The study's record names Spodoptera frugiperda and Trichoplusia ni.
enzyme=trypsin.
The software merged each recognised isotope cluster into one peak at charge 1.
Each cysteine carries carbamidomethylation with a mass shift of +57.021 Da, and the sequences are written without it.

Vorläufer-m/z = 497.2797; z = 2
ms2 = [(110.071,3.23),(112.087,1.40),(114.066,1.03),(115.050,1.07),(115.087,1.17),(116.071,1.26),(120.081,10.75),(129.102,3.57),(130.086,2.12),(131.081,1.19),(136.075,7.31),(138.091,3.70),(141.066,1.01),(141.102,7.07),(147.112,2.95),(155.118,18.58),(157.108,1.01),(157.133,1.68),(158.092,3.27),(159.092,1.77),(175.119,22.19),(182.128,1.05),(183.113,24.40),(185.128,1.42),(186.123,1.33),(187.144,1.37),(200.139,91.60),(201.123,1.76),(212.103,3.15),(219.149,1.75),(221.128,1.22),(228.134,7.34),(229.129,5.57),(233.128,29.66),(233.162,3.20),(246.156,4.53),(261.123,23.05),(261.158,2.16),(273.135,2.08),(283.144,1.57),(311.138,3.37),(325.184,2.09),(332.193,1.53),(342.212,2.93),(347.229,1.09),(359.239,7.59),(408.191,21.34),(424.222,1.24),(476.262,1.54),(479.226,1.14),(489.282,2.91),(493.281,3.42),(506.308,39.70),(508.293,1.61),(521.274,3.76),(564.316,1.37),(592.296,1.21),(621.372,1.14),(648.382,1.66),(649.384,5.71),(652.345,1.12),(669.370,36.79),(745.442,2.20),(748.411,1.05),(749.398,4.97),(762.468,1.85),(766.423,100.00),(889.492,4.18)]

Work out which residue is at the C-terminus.
R (arginine).

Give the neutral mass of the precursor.
M = (m/z − 1.00728) × 2 = 992.545 Da.

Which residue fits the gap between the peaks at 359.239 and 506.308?
A residue mass of 147.068, that of phenylalanine (F), matches the observed gap of 147.069.

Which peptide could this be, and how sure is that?
NLPYFIAR
Reliability: 99%
Alternatives: nothing close

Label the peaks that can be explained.
R-NH3 immonium = 112.087 | F immonium = 120.081 | Y immonium = 136.075 | y1-H2O = 157.108 | internal IA-CO = 157.133 | y1-NH3 = 158.092 | y1 = 175.119 | internal IA = 185.128 | a2 = 200.139 | b2 = 228.134 | y2-NH3 = 229.129 | internal PY-CO = 233.128 | internal FI-CO = 233.162 | y2 = 246.156 | internal PY = 261.123 | internal FI = 261.158 | internal YF-CO = 283.144 | internal YF = 311.138 | b3 = 325.184 | internal FIA = 332.193 | y3-NH3 = 342.212 | y3 = 359.239 | internal PYF = 408.191 | internal YFI = 424.222 | y4-NH3 = 489.282 | y4 = 506.308 | internal LPYF = 521.274 | y5-NH3 = 652.345 | y5 = 669.370 | y6-NH3 = 749.398 | y6 = 766.423

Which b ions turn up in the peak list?
b2 and b3.

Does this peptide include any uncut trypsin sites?
No missed cleavages.

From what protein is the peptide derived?
Large ribosomal subunit protein mL49 (LOC118267892, A0A9R0EIZ8, Spodoptera frugiperda), residues 136 to 143 (not unique: other genes encoding it, 2).

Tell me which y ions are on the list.
y1, y2, y3, y4, y5 and y6.